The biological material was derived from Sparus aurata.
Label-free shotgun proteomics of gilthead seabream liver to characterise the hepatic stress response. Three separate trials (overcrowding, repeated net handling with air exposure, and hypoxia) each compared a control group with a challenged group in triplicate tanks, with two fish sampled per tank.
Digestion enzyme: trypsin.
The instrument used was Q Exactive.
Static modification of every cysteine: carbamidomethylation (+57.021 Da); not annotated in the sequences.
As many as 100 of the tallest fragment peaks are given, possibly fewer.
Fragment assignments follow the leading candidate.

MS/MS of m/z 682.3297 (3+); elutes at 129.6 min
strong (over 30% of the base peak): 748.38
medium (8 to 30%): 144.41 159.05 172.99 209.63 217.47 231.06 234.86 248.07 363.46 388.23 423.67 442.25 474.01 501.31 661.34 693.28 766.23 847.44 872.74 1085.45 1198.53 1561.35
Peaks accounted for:
388.23 y3 +NVR
501.31 y4 +L
661.34 y5 +C
748.38 y6 +S
847.44 y7 +V
1085.45 b10
1198.53 b11 +L
248.07 internal SC
693.28 internal PHDVED
Matches: {"ASSFPHDVEDLVSCLNVR": 0.90}
Modifications: only the fixed ones; Formula: C87H137N25O30S; Matched intensity: 65%; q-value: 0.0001; Source protein: Alpha-2-macroglobulin domain-containing protein (LOC115568597, A0A671V1M2); Protein positions: 574-591; Residues whose order the peaks leave open: A1-D10, N16-R18